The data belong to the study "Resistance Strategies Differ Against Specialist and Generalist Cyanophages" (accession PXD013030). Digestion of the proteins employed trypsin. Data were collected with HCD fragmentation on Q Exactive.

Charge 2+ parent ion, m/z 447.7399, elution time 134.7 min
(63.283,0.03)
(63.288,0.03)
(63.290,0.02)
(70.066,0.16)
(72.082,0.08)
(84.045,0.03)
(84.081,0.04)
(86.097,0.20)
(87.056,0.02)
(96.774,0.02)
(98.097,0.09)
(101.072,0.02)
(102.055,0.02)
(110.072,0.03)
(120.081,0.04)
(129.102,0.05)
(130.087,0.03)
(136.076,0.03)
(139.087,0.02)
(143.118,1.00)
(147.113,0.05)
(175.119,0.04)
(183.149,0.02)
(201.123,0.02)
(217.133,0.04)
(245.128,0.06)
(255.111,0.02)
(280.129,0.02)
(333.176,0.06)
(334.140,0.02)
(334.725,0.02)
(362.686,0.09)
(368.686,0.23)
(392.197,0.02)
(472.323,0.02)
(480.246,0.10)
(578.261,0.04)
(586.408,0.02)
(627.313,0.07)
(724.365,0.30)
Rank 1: [Carbamidomethyl]-LPFFGEK
Estimated probability: 0.90
Competing matches: none
Elemental formula: C44H63N9O11
Precursor error: +0.6 ppm
Share of listed intensity explained: 75%
Bond coverage: 5 of 6
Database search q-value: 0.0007
Order taken from the database: G5-E6
Fragment ions: immonium P = 70.066; immonium E-H2O = 84.045; immonium K-NH3 = 84.081; immonium L/I = 86.097; immonium E = 102.055; immonium F = 120.081; y1-H2O = 129.102; y1-NH3 = 130.087; a1 = 143.118; y1 = 147.113; internal PF-CO = 217.133; internal PF = 245.128; y3 = 333.176; internal FGE = 334.140; y6++ = 362.686; internal PFF = 392.197; y4 = 480.246; internal PFFGE = 578.261; y5 = 627.313; y6 = 724.365